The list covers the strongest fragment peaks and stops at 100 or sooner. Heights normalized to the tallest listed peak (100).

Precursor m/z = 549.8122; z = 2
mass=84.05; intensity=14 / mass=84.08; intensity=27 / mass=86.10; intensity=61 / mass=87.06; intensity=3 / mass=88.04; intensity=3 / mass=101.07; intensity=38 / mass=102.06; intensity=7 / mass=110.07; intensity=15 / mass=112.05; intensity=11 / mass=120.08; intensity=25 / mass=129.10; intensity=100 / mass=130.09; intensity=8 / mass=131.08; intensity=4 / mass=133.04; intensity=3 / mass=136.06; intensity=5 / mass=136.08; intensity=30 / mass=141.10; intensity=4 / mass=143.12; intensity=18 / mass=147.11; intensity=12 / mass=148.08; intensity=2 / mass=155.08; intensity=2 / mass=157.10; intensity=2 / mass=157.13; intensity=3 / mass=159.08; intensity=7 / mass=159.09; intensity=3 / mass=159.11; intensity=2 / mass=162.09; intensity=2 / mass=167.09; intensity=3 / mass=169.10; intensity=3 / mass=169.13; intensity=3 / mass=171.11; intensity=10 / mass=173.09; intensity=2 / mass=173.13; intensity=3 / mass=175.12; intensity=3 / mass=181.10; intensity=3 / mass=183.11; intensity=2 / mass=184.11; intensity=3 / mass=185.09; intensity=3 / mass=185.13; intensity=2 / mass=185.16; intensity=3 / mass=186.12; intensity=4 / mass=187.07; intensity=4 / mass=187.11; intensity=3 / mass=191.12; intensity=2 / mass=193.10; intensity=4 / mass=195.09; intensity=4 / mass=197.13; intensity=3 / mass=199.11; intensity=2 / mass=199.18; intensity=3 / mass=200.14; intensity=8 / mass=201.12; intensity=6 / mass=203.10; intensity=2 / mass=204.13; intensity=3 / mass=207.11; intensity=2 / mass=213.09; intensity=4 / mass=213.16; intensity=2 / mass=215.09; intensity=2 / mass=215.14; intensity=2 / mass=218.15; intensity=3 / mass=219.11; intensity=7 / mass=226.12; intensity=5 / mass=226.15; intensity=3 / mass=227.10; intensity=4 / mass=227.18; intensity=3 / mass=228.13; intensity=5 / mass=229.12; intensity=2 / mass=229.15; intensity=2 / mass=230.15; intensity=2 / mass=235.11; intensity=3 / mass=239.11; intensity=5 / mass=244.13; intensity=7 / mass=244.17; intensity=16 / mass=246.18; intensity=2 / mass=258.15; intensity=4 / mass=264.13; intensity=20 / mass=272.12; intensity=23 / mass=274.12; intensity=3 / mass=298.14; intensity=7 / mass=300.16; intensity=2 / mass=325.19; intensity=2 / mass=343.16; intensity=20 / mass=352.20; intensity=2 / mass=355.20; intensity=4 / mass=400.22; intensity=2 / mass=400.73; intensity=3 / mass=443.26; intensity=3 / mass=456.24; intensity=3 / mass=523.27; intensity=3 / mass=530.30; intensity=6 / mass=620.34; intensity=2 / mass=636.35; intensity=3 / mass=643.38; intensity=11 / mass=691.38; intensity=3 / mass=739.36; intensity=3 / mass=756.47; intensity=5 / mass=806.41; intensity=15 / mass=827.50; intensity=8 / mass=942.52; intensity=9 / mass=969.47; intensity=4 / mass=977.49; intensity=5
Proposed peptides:
  [+57.0215]-VDALLSAQPK: 0.90
Mods: carbamidomethylation on the N-terminus; Precursor error: +1.6 ppm; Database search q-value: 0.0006; Protein's organism: Mus musculus; Measured neutral mass: 1097.610 Da
Explained peaks:
147.11,y1
244.17,y2
443.26,y4
530.30,y5
643.38,y6
756.47,y7
827.50,y8
942.52,y9
157.10,b1
272.12,b2
343.16,b3
456.24,b4
130.09,y1-17
226.15,y2-18
355.20,y3-17
129.10,a1
244.13,a2
300.16,internal-DAL
400.22,internal-LSAQ
84.05,Q-17 immonium
84.08,K-17 immonium
86.10,L/I immonium
88.04,D immonium
101.07,Q immonium

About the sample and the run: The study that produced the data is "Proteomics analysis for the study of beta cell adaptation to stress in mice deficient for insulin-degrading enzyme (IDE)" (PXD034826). The origin of the sample is Mus musculus. Sample details: strain: NOD; material: pancreatic islets. Digestion enzyme: trypsin. Which instrument? timsTOF. These are deconvoluted peaks, so an ion of higher charge, the precursor included, can appear at its 1+ m/z.